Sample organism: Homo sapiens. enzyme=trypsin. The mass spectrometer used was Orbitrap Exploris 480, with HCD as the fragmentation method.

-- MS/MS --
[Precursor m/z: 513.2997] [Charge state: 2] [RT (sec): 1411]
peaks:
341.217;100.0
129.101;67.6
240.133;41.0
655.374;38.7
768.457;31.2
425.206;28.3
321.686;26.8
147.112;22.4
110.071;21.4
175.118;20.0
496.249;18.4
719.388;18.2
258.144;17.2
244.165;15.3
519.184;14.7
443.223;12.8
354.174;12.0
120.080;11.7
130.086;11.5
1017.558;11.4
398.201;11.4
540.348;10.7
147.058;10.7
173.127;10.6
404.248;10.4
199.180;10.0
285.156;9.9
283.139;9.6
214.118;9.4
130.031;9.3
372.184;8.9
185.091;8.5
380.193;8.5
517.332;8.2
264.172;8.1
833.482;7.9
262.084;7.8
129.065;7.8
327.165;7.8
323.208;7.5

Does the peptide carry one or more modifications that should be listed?
Nope.

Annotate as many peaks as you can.
147.112 = y1 +K, 244.165 = y2 +P, 341.217 = y3 +P, 540.348 = y5 +AK, 655.374 = y6 +D, 768.457 = y7 +L, 258.144 = b3 +GSI, 129.101 = y1-H2O, 130.086 = y1-NH3, 323.208 = y3-H2O, 240.133 = b3-H2O

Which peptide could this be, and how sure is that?
GSILDAKPPK
Posterior probability: 99%